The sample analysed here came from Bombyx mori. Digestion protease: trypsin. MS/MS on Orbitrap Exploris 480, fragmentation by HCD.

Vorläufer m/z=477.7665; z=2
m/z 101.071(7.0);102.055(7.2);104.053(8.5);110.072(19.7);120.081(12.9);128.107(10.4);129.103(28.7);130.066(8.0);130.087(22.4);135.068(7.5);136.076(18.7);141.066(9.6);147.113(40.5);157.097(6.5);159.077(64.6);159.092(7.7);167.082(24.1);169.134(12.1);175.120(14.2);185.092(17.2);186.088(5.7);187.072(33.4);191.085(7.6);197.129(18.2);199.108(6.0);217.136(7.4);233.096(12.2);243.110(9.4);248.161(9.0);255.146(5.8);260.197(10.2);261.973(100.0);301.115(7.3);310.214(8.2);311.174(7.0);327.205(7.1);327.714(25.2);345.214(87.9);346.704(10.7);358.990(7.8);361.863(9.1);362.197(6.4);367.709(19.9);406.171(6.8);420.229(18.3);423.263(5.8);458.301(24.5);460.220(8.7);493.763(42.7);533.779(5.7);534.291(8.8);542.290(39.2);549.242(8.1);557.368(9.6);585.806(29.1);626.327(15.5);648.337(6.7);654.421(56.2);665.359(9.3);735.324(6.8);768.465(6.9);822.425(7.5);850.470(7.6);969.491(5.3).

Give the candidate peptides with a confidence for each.
DANPVLPTK (prob. 99%)

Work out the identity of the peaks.
* 129.103 = y1-H2O
* 130.087 = y1-NH3
* 147.113 = y1
* 159.077 = a2
* 187.072 = b2
* 248.161 = y2
* 301.115 = b3
* 310.214 = internal-PVL
* 311.174 = internal-NPV
* 327.205 = y3-H2O
* 327.714 = y6^2+
* 345.214 = y3
* 458.301 = y4
* 557.368 = y5
* 654.421 = y6
* 768.465 = y7